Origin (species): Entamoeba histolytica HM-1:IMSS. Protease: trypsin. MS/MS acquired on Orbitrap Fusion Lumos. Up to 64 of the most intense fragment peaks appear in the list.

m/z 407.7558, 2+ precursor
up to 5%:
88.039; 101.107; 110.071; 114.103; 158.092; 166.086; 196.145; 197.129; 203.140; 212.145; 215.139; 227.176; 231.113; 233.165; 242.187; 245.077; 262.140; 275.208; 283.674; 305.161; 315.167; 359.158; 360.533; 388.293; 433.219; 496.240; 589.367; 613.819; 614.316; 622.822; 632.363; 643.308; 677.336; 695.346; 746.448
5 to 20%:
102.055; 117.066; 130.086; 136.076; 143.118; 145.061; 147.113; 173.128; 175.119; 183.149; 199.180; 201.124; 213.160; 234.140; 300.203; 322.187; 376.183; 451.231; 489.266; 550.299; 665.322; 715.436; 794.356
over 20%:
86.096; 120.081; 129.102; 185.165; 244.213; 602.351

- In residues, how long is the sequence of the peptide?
  The peptide is 7 residues long.

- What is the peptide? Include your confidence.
  VLLLNDK
Confidence: almost certain, 99%

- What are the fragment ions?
  immonium L/I at 86.096; immonium D at 88.039; immonium K at 101.107; y1-H2O at 129.102; y1-NH3 at 130.086; y1 at 147.113; a2 at 185.165; b2 at 213.160; y2 at 262.140; y3-NH3 at 359.158; y3 at 376.183; y4 at 489.266; y5 at 602.351; y6 at 715.436

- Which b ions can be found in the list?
  b2.

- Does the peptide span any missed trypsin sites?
  No, none.